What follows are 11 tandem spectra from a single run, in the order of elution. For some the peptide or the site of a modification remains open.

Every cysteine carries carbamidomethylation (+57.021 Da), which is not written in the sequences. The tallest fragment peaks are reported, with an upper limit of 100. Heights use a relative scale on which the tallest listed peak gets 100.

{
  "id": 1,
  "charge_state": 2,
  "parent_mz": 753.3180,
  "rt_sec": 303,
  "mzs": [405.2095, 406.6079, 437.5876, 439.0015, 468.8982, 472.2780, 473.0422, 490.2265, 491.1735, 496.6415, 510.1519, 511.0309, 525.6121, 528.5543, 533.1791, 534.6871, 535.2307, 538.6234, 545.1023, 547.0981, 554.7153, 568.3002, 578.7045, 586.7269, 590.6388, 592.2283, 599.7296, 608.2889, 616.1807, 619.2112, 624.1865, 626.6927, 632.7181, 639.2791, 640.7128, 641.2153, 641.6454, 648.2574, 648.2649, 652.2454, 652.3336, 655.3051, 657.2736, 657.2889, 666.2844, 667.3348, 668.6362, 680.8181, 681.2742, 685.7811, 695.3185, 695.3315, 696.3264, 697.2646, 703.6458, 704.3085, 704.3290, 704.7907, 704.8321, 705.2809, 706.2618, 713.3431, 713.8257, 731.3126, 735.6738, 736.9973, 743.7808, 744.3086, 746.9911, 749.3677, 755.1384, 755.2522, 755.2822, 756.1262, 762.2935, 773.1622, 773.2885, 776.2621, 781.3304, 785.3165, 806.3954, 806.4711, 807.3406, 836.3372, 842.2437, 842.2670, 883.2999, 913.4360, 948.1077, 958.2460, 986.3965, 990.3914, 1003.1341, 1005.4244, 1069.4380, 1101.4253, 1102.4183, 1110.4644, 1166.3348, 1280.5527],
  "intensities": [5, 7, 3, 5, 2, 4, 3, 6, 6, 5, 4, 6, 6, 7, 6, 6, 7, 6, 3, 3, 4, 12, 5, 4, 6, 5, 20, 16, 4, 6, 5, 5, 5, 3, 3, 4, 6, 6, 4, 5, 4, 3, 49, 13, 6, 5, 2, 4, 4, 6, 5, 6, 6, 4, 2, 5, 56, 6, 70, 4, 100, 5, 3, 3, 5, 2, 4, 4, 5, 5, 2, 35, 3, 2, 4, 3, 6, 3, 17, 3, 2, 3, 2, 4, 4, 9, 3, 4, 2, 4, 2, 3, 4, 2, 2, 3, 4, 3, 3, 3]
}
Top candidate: S[Phospho]RLSSSSSNDSGNK
Chance of being right: 0.75
Other candidates: SRLSS[Phospho]SSSNDSGNK (prob. 0.05)
Explained peaks, assuming the first: {"405.2095": "y4", "1069.4380": "y11", "535.2307": "y11^2", "785.3165": "b7", "986.3965": "b9", "1101.4253": "b10", "704.3290": "precursor-98^2", "744.3086": "precursor-18^2", "704.8321": "precursor-98^2 13C"}

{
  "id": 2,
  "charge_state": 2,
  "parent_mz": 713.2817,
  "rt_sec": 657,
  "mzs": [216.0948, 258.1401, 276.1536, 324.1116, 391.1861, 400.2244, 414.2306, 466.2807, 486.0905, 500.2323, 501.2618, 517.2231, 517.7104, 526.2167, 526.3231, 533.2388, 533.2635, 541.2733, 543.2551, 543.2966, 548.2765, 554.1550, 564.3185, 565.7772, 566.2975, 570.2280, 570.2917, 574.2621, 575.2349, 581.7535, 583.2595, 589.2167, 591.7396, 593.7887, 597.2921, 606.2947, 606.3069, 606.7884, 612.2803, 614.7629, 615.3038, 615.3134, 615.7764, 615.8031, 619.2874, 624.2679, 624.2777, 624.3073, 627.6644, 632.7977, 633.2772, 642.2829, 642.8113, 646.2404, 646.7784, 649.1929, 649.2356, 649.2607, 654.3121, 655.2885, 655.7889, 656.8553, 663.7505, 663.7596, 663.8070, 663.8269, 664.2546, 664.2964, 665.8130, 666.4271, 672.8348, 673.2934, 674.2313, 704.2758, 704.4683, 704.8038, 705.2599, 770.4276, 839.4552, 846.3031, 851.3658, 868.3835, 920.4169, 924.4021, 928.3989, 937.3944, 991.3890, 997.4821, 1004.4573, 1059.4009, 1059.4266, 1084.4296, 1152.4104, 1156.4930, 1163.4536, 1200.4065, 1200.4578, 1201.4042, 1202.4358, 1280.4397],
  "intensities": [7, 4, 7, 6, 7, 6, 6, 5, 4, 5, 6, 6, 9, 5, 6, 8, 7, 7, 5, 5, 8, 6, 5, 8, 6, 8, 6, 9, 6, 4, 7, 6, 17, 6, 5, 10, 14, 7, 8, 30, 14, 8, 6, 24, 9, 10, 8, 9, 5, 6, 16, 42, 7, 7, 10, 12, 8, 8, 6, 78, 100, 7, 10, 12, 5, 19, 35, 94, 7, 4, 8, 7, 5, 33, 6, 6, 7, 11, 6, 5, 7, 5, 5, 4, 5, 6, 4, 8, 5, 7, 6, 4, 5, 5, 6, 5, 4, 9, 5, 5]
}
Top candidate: KPSTSS[Phospho]VTS[Phospho]DEK
Chance of being right: 0.55
Other candidates: KPSTS[Phospho]SVTS[Phospho]DEK (prob. 0.15); KPS[Phospho]TSSVTS[Phospho]DEK (prob. 0.10); KPSTSSVT[Phospho]S[Phospho]DEK (prob. 0.05)
Explained peaks, assuming the first: {"276.1536": "y2", "391.1861": "y3", "1200.4065": "y10", "649.2356": "y11^2", "414.2306": "b4", "501.2618": "b5", "868.3835": "b8", "258.1401": "y2-18", "1280.4397": "y11-17", "570.2917": "b6-98", "851.3658": "b8-17", "937.3944": "b9-98", "664.2964": "precursor-98^2", "704.2758": "precursor-18^2"}

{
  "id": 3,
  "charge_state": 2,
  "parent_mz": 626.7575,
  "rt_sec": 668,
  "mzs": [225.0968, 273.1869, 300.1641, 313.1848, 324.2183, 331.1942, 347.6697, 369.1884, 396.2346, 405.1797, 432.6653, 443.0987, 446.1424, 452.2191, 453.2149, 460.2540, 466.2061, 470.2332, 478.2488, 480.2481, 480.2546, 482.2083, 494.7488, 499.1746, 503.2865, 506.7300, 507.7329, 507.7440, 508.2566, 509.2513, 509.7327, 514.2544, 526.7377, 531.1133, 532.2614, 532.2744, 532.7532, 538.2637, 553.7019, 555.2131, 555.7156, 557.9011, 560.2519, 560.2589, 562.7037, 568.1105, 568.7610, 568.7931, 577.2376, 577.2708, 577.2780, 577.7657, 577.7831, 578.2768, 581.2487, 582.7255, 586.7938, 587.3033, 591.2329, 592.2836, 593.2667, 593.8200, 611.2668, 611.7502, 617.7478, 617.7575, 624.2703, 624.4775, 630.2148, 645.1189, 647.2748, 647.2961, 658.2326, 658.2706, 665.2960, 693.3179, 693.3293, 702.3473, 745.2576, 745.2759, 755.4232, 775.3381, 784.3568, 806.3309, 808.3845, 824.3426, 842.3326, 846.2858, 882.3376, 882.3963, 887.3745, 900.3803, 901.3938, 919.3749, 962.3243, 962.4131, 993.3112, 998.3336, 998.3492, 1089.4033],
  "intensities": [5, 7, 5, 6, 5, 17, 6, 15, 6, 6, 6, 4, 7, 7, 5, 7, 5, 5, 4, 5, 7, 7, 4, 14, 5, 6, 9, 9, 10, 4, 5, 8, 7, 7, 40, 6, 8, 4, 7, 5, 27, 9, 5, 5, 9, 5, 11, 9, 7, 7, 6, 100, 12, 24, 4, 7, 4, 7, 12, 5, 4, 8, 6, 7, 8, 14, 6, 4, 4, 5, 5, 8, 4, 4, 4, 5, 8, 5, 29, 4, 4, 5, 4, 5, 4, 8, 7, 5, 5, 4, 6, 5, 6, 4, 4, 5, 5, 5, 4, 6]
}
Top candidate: AALDHSCS[Phospho]PSK
Chance of being right: 0.85
Other candidates: AALDHSCSPS[Phospho]K (prob. 0.05); AALDHS[Phospho]CSPSK (prob. 0.05)
Explained peaks, assuming the first: {"331.1942": "y3", "658.2326": "y5", "745.2576": "y6", "499.1746": "y8^2", "555.7156": "y9^2", "591.2329": "y10^2", "508.2566": "b5", "553.7019": "b10^2", "313.1848": "y3-18", "560.2519": "y5-98", "647.2748": "y6-98", "432.6653": "y7-18^2", "506.7300": "y9-98^2", "582.7255": "y10-17^2", "577.2708": "b6-18", "824.3426": "b8-98", "480.2546": "a5", "577.7657": "precursor-98^2", "617.7478": "precursor-18^2"}

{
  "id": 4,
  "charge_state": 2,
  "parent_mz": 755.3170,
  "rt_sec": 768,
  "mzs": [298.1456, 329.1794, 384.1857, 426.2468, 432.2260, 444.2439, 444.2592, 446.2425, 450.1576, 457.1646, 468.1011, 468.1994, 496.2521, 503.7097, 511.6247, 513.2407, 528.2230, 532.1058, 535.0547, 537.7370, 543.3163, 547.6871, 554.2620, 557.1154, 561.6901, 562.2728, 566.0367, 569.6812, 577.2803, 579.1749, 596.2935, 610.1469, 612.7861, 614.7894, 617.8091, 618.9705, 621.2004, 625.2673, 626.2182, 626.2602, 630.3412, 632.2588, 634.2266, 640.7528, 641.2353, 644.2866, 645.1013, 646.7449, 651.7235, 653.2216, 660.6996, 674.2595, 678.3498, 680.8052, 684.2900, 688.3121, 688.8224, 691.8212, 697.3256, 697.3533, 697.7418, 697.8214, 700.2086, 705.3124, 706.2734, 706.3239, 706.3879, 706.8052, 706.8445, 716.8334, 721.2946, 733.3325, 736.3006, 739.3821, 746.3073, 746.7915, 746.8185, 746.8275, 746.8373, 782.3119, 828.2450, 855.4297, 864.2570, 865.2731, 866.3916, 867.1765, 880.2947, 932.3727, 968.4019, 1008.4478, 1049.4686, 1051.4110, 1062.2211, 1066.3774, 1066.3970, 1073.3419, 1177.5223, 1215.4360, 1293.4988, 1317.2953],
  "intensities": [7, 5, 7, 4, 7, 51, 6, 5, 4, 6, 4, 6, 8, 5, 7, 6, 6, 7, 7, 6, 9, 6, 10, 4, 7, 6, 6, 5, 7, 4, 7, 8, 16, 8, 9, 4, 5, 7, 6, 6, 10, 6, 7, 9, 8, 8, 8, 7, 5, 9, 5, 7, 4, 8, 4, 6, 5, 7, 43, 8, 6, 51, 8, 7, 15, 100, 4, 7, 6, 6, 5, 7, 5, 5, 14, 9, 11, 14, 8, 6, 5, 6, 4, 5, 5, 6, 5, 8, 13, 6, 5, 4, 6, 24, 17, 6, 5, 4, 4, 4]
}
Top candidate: GNSSETS[Phospho]HSVPEAK
Chance of being right: 0.55
Other candidates: GNSSET[Phospho]SHSVPEAK (prob. 0.15); GNSS[Phospho]ETSHSVPEAK (prob. 0.15)
Explained peaks, assuming the first: {"444.2439": "y4", "543.3163": "y5", "630.3412": "y6", "626.2602": "y11^2", "880.2947": "b8", "1066.3774": "b10", "646.7449": "b12^2", "329.1794": "y3-18", "577.2803": "y11-98^2", "457.1646": "b5-18", "782.3119": "b8-98", "968.4019": "b10-98", "706.3239": "precursor-98^2", "746.3073": "precursor-18^2", "746.7915": "precursor-17^2"}

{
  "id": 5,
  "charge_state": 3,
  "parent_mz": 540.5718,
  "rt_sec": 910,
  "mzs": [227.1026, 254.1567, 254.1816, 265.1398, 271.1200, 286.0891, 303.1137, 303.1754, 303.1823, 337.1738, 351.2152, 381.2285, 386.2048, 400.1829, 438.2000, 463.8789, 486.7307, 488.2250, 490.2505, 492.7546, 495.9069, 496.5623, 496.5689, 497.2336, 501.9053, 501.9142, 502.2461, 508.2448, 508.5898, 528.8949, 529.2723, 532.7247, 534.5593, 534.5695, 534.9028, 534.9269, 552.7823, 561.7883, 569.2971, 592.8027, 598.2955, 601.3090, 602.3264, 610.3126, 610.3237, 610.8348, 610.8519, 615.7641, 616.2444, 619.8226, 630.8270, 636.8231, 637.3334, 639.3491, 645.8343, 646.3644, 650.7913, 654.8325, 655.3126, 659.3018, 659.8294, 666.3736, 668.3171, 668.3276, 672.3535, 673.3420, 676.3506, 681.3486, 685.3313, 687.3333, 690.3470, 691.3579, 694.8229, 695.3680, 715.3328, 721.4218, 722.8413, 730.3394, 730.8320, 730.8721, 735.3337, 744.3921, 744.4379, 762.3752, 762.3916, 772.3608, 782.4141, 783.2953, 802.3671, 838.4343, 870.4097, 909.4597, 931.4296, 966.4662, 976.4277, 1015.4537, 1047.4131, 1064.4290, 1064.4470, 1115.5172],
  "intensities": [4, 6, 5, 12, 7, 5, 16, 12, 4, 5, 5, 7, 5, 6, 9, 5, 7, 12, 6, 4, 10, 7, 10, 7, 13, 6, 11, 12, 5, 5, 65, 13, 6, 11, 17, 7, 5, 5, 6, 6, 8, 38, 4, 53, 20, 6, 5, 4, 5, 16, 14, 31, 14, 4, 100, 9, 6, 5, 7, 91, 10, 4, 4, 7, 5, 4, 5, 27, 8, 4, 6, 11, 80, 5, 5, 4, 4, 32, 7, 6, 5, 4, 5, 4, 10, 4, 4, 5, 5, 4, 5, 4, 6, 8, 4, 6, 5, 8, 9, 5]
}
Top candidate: CAAPRPPSSS[Phospho]PEQR
Chance of being right: 0.80
Other candidates: CAAPRPPSS[Phospho]SPEQR (prob. 0.15)
Explained peaks, assuming the first: {"303.1754": "y2", "529.2723": "y4", "265.1398": "y4^2", "783.2953": "y6", "1064.4470": "y9", "532.7247": "y9^2", "659.3018": "y11^2", "694.8229": "y12^2", "730.3394": "y13^2", "303.1137": "b3", "598.2955": "y5-98", "685.3313": "y6-98", "772.3608": "y7-98", "966.4662": "y9-98", "1047.4131": "y9-17", "561.7883": "y10-98^2", "610.3126": "y11-98^2", "650.7913": "y11-17^2", "645.8343": "y12-98^2", "681.3486": "y13-98^2", "497.2336": "b10-98^2", "534.5695": "precursor-18^3", "534.9028": "precursor-17^3", "227.1026": "PE internal", "351.2152": "PRP internal"}

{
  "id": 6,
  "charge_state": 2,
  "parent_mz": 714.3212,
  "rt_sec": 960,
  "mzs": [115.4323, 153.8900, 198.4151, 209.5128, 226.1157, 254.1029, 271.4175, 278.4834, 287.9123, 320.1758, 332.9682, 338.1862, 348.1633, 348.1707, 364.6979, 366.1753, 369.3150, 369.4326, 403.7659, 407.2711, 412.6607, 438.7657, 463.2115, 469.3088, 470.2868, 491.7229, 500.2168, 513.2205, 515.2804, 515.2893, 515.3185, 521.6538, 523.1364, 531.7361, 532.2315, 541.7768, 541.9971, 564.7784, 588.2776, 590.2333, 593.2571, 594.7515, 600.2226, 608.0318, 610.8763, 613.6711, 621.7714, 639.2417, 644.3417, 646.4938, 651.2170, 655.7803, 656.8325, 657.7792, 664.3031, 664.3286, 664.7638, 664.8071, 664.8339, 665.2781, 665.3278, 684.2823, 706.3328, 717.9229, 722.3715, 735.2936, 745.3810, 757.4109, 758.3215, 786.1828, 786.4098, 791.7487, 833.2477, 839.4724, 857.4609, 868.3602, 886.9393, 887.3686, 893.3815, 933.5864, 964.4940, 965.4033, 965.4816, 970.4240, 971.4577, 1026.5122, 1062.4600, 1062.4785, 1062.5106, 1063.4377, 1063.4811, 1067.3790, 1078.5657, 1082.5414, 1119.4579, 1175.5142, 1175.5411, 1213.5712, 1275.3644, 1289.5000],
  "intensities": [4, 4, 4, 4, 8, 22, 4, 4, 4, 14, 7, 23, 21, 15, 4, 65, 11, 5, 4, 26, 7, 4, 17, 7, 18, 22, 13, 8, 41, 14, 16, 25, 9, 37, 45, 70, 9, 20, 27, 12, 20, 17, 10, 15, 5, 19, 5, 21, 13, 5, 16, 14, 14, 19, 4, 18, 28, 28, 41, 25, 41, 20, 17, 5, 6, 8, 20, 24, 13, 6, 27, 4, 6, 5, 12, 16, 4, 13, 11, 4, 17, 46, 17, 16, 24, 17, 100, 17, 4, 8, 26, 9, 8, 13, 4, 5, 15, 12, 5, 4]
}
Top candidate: DHLPPPSSAS[Phospho]PSR
Chance of being right: 0.60
Other candidates: DHLPPPSS[Phospho]ASPSR (prob. 0.25); DHLPPPS[Phospho]SASPSR (prob. 0.10); DHLPPPSSASPS[Phospho]R (prob. 0.05)
Explained peaks, assuming the first: {"684.2823": "y6", "868.3602": "y8", "965.4033": "y9", "1062.4600": "y10", "531.7361": "y10^2", "1175.5411": "y11", "588.2776": "y11^2", "366.1753": "b3", "964.4940": "y10-98", "348.1633": "b3-18", "971.4577": "b10-98", "338.1862": "a3", "665.3278": "precursor-98^2"}

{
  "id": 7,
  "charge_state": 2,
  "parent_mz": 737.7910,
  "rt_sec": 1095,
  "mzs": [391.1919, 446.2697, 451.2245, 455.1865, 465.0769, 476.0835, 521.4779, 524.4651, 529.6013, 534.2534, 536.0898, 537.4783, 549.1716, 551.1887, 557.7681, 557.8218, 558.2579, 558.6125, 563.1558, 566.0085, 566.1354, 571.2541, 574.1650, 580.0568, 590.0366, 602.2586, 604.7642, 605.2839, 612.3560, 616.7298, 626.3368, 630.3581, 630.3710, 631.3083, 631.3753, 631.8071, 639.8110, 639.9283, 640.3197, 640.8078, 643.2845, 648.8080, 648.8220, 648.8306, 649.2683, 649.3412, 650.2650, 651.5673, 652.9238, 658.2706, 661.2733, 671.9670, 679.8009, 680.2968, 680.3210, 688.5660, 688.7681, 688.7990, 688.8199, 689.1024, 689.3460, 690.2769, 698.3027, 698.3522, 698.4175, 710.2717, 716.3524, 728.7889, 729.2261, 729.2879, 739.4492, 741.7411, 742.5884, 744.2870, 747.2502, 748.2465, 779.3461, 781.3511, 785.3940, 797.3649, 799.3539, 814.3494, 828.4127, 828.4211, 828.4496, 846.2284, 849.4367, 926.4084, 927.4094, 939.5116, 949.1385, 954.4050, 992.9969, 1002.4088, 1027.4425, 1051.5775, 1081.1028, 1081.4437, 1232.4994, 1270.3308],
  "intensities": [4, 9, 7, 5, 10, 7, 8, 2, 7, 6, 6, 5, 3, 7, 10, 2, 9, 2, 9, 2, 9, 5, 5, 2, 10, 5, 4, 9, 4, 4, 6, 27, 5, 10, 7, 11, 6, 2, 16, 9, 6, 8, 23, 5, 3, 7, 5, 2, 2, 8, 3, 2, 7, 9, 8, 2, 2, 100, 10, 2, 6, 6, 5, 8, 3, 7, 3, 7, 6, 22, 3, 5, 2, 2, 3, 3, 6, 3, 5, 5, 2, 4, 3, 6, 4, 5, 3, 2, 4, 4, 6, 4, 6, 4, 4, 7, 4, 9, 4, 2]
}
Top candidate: [Gln->pyro-Glu]-QGS[Phospho]GRES[Phospho]PSLASR
Chance of being right: 0.90
Other candidates: -
Explained peaks: {"446.2697": "y4", "630.3581": "y6", "797.3649": "y7", "926.4084": "y8", "549.1716": "b5", "612.3560": "y6-18", "779.3461": "y7-18", "828.4211": "y8-98", "455.1865": "y8-17^2", "604.7642": "y11-98^2", "747.2502": "b7-98", "688.7990": "precursor-98^2", "728.7889": "precursor-18^2", "729.2879": "precursor-17^2"}

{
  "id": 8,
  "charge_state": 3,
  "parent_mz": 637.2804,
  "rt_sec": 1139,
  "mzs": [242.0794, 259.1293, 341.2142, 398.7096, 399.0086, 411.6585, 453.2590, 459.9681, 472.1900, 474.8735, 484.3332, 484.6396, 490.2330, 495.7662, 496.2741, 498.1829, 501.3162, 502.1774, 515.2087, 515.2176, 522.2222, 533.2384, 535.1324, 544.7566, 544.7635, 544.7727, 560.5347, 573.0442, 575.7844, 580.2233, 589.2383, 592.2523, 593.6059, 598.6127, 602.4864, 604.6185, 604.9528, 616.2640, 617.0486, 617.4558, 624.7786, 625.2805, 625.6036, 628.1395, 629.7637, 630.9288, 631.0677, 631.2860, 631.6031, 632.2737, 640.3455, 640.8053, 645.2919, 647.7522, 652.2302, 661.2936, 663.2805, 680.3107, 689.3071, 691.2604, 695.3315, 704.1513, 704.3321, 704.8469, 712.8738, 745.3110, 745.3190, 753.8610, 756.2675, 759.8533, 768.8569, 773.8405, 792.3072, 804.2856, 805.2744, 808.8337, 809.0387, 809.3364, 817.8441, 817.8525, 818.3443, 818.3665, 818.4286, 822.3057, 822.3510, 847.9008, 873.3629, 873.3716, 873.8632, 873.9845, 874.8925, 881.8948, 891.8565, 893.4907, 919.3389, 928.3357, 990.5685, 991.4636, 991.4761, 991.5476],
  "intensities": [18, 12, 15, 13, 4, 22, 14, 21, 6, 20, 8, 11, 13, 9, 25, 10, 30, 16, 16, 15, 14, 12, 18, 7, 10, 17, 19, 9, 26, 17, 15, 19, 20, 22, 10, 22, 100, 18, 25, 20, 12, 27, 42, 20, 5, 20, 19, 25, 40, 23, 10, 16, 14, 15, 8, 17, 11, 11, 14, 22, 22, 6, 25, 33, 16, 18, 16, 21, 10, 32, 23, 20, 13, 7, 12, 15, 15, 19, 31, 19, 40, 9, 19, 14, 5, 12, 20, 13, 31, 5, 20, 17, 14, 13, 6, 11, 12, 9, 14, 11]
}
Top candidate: FQEQECPPS[Phospho]PEPTRK
Chance of being right: 0.98
Other candidates: -
Explained peaks: {"501.3162": "y4", "991.4636": "y8", "544.7635": "y9^2", "624.7786": "y10^2", "689.3071": "y11^2", "817.8441": "y13^2", "533.2384": "b4", "822.3057": "b6", "893.4907": "y8-98", "575.7844": "y10-98^2", "616.2640": "y10-17^2", "768.8569": "y13-98^2", "809.3364": "y13-17^2", "873.3629": "b14-18^2", "604.6185": "precursor-98^3", "631.6031": "precursor-17^3", "515.2087": "QEQE internal", "818.3443": "y13^2 13C", "873.8632": "b14-18^2 13C"}

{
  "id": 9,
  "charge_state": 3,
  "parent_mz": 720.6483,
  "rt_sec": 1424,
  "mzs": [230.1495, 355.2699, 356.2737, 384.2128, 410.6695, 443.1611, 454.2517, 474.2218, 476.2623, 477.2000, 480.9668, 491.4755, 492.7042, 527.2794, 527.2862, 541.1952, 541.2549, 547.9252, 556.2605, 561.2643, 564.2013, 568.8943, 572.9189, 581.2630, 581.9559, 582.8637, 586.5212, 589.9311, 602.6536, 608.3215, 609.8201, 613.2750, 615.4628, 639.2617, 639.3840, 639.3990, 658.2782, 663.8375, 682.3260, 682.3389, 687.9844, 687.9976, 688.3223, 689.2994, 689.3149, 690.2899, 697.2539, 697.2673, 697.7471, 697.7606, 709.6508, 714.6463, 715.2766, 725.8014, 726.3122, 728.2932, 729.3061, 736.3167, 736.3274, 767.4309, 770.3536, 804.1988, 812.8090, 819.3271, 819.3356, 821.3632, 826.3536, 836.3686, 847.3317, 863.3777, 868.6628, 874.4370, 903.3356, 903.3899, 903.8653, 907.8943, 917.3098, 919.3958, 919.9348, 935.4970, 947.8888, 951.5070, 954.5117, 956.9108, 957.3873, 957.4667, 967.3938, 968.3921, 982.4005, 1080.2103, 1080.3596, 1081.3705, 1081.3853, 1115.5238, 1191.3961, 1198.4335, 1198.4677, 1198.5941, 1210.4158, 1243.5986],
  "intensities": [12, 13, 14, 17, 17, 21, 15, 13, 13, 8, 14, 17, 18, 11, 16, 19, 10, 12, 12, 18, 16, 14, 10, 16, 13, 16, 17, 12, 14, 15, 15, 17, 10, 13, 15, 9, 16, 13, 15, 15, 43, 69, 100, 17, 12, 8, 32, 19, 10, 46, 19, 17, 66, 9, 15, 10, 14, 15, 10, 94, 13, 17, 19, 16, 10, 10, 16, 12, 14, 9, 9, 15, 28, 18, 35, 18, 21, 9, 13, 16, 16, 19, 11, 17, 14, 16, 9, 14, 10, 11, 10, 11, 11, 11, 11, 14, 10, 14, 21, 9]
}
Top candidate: LLKPGEEPSEYTDEEDT[Phospho]K
Chance of being right: 0.65
Other candidates: LLKPGEEPSEYT[Phospho]DEEDTK (prob. 0.35)
Explained peaks, assuming the first: {"443.1611": "y3", "917.3098": "y7", "1080.3596": "y8", "697.2539": "y11^2", "903.3356": "y15^2", "967.3938": "y16^2", "355.2699": "b3", "767.4309": "b7", "384.2128": "b7^2", "951.5070": "b9", "476.2623": "b9^2", "1243.5986": "b11", "230.1495": "y2-98", "474.2218": "y4-98", "819.3356": "y7-98", "982.4005": "y8-98", "1191.3961": "y9-18", "1198.4677": "y10-98", "663.8375": "b12-18^2", "907.8943": "b16-18^2", "687.9844": "precursor-98^3", "714.6463": "precursor-18^3", "477.2000": "PSEY internal", "688.3223": "precursor-98^3 13C", "697.7606": "y11^2 13C", "1081.3705": "y8 13C"}

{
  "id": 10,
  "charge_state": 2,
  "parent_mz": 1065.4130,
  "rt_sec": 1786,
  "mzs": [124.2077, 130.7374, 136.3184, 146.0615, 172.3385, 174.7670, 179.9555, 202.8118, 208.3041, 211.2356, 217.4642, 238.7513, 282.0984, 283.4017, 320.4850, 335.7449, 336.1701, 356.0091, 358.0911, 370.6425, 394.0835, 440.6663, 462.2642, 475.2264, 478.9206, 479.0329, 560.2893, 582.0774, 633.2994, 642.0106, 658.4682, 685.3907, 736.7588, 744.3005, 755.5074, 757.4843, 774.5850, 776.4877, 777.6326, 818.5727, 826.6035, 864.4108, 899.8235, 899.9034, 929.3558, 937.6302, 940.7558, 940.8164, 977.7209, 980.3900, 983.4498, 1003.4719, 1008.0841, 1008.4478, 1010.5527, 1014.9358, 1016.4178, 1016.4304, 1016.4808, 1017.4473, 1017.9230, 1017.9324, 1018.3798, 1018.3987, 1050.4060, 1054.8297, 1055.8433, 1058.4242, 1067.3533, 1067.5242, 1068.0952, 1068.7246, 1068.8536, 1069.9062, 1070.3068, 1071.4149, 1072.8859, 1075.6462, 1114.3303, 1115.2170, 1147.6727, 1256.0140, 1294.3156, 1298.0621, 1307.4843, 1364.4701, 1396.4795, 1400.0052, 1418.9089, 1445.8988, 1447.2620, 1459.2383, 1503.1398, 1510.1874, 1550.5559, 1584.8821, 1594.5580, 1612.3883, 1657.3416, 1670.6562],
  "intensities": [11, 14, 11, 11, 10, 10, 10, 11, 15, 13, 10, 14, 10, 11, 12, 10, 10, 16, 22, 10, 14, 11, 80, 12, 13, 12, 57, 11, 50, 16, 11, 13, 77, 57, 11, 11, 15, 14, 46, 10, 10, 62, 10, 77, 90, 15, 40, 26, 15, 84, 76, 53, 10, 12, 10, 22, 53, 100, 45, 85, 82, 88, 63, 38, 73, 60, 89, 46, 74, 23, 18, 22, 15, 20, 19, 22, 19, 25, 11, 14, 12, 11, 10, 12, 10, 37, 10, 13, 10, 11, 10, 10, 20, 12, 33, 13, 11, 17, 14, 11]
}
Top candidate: YSEPRPWSS[Phospho]TDS[Phospho]DSSLR
Chance of being right: 0.40
Other candidates: YSEPRPWSST[Phospho]DS[Phospho]DSSLR (prob. 0.30); YSEPRPWS[Phospho]STDS[Phospho]DSSLR (prob. 0.10)
Explained peaks, assuming the first: {"462.2642": "y4", "744.3005": "y6", "633.2994": "b5", "1003.4719": "b8", "929.3558": "b16-98^2", "1016.4304": "precursor-98^2"}

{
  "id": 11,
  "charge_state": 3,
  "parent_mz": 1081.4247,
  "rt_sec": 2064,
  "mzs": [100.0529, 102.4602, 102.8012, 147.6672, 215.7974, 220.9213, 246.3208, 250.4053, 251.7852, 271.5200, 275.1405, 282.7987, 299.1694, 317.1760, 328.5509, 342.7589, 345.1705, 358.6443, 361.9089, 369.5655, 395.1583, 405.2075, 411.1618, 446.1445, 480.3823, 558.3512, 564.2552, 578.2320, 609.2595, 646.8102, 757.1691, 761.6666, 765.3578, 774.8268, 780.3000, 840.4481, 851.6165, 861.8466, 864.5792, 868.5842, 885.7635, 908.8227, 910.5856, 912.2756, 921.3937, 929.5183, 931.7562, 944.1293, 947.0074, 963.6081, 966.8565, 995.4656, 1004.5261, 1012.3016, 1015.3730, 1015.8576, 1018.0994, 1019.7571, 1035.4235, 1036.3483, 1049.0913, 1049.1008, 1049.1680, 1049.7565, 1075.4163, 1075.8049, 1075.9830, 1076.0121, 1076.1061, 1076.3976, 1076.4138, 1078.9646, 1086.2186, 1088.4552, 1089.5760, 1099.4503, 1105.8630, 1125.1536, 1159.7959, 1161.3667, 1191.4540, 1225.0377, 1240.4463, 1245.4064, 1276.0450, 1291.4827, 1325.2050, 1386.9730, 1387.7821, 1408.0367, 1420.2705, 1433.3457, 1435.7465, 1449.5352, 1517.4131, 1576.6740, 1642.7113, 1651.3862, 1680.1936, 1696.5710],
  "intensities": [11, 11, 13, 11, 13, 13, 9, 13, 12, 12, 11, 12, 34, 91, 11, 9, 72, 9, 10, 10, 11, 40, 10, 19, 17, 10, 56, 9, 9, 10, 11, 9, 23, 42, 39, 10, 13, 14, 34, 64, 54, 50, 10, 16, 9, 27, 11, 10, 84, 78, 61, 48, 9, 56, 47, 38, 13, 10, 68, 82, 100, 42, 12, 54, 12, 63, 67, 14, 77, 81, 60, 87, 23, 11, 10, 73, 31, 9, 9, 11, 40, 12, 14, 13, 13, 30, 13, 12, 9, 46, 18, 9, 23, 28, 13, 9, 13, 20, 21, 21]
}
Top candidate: STGVSFWTQDSDENEQEQQS[Phospho]DTEEGSNK
Chance of being right: 0.35
Other candidates: STGVSFWTQDSDENEQEQQSDT[Phospho]EEGSNK (prob. 0.20)
Explained peaks, assuming the first: {"405.2075": "y4", "780.3000": "y13^2", "1449.5352": "y24^2", "345.1705": "b4", "765.3578": "b7", "1015.3730": "y17-17^2", "1075.4163": "precursor-18^3"}

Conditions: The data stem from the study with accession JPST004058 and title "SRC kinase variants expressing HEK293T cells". Sample species: Homo sapiens. Conditions of this sample: strain: HEK293T; material: cell lysate; extract: TiO2 phosphopeptide enrichment; genotype: GFP only (control). Proteolysis was carried out with trypsin.